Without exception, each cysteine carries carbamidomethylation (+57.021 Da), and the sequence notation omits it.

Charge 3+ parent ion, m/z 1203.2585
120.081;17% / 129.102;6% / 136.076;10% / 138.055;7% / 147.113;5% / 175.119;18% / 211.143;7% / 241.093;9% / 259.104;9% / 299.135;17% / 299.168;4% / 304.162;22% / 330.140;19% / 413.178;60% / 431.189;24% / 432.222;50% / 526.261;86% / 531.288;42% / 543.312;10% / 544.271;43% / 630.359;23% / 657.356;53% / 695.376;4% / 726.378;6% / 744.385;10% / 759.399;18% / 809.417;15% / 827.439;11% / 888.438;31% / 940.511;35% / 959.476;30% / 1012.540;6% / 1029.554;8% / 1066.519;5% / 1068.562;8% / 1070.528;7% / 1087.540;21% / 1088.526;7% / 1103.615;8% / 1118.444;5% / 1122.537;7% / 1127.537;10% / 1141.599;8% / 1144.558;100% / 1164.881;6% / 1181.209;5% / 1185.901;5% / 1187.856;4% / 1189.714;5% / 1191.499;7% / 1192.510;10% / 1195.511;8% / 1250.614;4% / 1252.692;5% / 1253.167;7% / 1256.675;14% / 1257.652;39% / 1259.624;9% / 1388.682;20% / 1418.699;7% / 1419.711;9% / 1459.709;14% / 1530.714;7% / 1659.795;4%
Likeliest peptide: (carb)-ASGATILSTLANLEGEETFEAAMLGQAEEVVQER
How sure: very high
Precursor error: +4.9 ppm
Matched intensity: 77%
Cleavages seen: 22 of 33
Taxon: Homo sapiens
Order not shown by the fragments: A1-G3, T9-A11, N12-L13, E14-F19, E20-A21
Peak identities:
175.119: y1
304.162: y2
432.222: y3
531.288: y4
630.359: y5
759.399: y6
888.438: y7
959.476: y8
1087.540: y9
1144.558: y10
1257.652: y11
1388.682: y12
1459.709: y13
1659.795: y15
259.104: b3
330.140: b4
431.189: b5
544.271: b6
657.356: b7
744.385: b8
1029.554: b11
1256.675: b13
1127.537: y10-NH3
241.093: b3-H2O
413.178: b5-H2O
526.261: b6-H2O
726.378: b8-H2O
940.511: b10-H2O
120.081: imm(F)

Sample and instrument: Species: Homo sapiens. Experimental condition: material: cell line; strain: SNU119. The sample was digested using trypsin. Acquired with HCD fragmentation.